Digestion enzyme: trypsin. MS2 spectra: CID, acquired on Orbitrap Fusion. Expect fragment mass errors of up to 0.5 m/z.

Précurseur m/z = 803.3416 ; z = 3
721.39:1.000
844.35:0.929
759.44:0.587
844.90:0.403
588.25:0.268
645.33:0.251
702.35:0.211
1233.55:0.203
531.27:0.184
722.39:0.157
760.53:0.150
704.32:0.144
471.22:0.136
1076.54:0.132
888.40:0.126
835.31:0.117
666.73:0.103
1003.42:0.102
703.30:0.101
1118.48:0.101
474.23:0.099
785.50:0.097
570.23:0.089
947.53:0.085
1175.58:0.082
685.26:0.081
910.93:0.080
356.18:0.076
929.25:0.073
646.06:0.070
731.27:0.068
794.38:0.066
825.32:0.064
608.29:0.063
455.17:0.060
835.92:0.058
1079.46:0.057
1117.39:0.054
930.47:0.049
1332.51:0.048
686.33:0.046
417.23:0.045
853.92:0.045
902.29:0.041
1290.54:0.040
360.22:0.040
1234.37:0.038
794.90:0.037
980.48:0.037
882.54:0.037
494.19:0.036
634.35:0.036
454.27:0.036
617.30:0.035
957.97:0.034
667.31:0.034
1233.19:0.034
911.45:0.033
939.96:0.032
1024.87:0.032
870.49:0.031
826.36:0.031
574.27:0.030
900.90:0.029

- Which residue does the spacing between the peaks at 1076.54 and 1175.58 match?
  A gap of 99.04 fits valine (V), residue mass 99.07.

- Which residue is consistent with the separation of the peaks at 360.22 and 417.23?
  Gap: 57.01 | Match: glycine (G) | Residue mass: 57.02

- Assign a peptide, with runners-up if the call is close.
  SYKDNLPEEVDDDEGGGGGGGGQR, 99%

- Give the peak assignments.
  360.22 is y3, 417.23 is y4, 474.23 is y5, 494.19 is b4, 531.27 is y6, 570.23 is y7-H2O, 588.25 is y7, 608.29 is b5, 617.30 is y14²⁺, 645.33 is y8, 666.73 is y15²⁺, 685.26 is y9-NH3, 686.33 is y9-NH3 isotope, 702.35 is y9, 704.32 is b6-NH3, 721.39 is b6, 722.39 is b6 isotope, 731.27 is y16²⁺, 759.44 is y10, 760.53 is y10 isotope, 825.32 is b14²⁺, 844.35 is y18²⁺, 853.92 is b15²⁺, 870.49 is y11-H2O, 882.54 is b16²⁺, 888.40 is y11, 900.90 is y19²⁺, 910.93 is b17²⁺, 947.53 is b8, 957.97 is y20²⁺, 1003.42 is y12, 1024.87 is b21²⁺, 1076.54 is b9, 1079.46 is y22²⁺, 1117.39 is b23²⁺, 1118.48 is y13, 1175.58 is b10, 1233.55 is y14, 1234.37 is y14 isotope, 1290.54 is b11, 1332.51 is y15

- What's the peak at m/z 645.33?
  That's y8 at m/z 645.33, in other words the last 8 residues (GGGGGGQR), charge 1+.

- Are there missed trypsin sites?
  1 (after K3).

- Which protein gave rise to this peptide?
  J domain-containing protein (AB1Y20_005805, A0AB34J317), residues 507 to 530.

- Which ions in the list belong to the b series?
  b4, b5, b6, b8, b9, b10, b11, b14, b15, b16, b17, b21 and b23.